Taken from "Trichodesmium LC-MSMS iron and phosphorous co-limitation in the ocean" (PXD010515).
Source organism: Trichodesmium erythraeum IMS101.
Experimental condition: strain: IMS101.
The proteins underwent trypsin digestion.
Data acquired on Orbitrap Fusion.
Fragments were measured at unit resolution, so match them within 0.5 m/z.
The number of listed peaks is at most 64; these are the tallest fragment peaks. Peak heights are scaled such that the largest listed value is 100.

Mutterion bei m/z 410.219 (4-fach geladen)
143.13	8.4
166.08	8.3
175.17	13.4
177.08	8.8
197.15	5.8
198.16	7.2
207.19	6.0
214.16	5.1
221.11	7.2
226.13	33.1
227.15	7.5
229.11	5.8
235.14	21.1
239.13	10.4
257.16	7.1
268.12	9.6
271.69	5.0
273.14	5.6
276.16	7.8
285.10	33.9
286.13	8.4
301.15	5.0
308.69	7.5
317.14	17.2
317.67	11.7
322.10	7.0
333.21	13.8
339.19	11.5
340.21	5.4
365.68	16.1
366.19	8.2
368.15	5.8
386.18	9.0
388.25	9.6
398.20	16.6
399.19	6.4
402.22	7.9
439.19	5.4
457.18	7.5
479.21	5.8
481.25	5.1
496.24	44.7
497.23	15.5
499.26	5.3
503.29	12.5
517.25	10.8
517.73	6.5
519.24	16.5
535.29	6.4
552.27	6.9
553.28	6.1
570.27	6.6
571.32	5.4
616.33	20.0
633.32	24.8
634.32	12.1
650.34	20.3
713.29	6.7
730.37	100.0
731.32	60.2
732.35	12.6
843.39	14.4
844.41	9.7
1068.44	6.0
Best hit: IFHTAPQIPHYGTR
Certainty: confident
PTMs: none | Calculated monoisotopic mass: 1636.8474 Da | Explained intensity: 51% | From protein: Methionine aminopeptidase (map, Q119F6) | Precursor neutral mass: 1636.847 Da
Identified fragments: 175.17 -> y1, 276.16 -> y2, 317.14 -> y5²⁺, 333.21 -> y3, 365.68 -> y6²⁺, 398.20 -> b3 or b7²⁺, 479.21 -> y4-NH3, 481.25 -> b4-H2O, 496.24 -> y4, 497.23 -> y4 iso1, 499.26 -> b4, 503.29 -> b9²⁺, 552.27 -> b5-H2O, 616.33 -> y5-NH3, 633.32 -> y5, 634.32 -> y5 iso1, 730.37 -> y6, 731.32 -> y6 iso1, 843.39 -> y7, 844.41 -> y7 iso1, 1068.44 -> y9